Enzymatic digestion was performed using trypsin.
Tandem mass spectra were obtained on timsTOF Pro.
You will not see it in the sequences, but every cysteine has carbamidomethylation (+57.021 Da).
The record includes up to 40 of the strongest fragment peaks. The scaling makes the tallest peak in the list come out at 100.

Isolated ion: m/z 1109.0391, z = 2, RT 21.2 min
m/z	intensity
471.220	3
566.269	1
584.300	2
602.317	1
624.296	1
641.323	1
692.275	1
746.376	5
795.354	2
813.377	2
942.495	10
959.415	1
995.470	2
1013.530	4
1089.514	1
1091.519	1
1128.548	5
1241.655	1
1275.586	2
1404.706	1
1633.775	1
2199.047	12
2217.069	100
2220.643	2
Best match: QVNELGGDYLDAPVSGGEIGAR
Probability: 0.99
Calculated mass: 2216.0709 Da; Mass error: -3.3 ppm; Share of listed intensity explained: 89%; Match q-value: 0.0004; Residues whose order the peaks leave open: Q1-V2, N3-E4, G7-D8, P13-V14, S15-G16, G17-R22
Peak annotations:
  471.220 b4
  584.300 b5
  602.317 y6
  624.296 b6-NH3
  641.323 b6
  746.376 y8
  795.354 b8-H2O
  813.377 b8
  942.495 y10
  959.415 b9-NH3
  995.470 y20++
  1013.530 y11
  1089.514 b10
  1128.548 y12
  1241.655 y13
  1275.586 b12
  1404.706 y14
  1633.775 y17
  2217.069 p